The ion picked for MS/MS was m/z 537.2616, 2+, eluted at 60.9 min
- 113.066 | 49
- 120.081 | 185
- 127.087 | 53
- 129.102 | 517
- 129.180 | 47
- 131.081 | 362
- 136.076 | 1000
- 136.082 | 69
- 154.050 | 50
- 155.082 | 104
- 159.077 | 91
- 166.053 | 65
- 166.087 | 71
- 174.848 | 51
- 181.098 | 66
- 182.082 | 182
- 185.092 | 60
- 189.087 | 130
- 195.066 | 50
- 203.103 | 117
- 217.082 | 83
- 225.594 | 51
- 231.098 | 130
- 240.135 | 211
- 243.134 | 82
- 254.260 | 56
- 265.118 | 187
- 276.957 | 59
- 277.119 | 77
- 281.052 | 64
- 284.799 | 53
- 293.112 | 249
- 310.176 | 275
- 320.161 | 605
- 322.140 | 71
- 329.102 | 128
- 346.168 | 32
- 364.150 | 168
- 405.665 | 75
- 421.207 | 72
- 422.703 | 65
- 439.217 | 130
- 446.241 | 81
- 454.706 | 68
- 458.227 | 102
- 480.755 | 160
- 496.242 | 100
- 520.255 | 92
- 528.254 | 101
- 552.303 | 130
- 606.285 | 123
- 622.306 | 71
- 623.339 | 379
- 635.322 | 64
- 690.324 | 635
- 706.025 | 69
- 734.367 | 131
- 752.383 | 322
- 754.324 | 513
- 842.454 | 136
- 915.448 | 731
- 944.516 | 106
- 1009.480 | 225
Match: SAYEALEKY (0.99)
Monoisotopic mass: 1072.5077 Da
Error: +0.9 ppm
Cleavages seen: 7 of 8
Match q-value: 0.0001
Source protein: Mitochondrial import receptor subunit TOM34 (TOMM34, Q15785)
Residues: 93-101
Residues whose order the peaks leave open: S1-A2
Peak annotations: 182.082 y1; 310.176 y2; 439.217 y3; 552.303 y4; 623.339 y5; 752.383 y6; 915.448 y7; 458.227 y7^2+; 159.077 b2; 322.140 b3; 421.207 y3-18; 734.367 y6-18; 131.081 a2; 528.254 precursor-18^2+; 364.150 int(AYE); 136.076 immonium Y

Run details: Sample organism: Homo sapiens. There was no protease digestion in this experiment. The instrument was Orbitrap Ascend.